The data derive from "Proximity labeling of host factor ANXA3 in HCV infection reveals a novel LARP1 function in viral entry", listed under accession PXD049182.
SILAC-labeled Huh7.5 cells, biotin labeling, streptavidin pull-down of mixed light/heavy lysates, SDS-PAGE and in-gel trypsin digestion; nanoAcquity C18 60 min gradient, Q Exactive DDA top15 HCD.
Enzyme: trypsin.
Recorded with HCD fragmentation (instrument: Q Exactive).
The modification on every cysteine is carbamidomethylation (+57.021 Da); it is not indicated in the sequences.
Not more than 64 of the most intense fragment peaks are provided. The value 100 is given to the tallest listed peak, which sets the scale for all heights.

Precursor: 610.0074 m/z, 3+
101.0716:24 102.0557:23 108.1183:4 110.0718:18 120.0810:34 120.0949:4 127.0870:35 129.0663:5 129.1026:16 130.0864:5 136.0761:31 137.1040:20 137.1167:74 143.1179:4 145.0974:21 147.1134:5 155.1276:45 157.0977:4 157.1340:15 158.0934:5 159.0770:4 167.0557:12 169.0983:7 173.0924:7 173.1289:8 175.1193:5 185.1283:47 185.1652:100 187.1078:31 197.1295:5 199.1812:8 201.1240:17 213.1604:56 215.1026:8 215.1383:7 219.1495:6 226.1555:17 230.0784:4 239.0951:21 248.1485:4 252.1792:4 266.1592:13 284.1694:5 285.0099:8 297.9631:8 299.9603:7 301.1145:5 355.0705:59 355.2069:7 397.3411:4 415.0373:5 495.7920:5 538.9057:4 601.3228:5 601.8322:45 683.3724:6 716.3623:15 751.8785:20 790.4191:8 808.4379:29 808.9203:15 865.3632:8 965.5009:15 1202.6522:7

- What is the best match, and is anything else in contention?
  IVLANDPDADR(+10)LAVAEK(+8) (secure, 99%)

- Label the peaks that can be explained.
  y1	155.1276
y2	284.1694
y3	355.2069
y9(2+)	495.7920
y11	1202.6522
y11(2+)	601.8322
y13(2+)	716.3623
y14(2+)	751.8785
y15(2+)	808.4379
b2	213.1604
y1-18	137.1167
y2-18	266.1592
a2	185.1652
AND internal	301.1145
imm(E)	102.0557

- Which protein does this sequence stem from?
  Phosphopentomutase (PGM2, Q96G03, Homo sapiens), residues 317 to 333.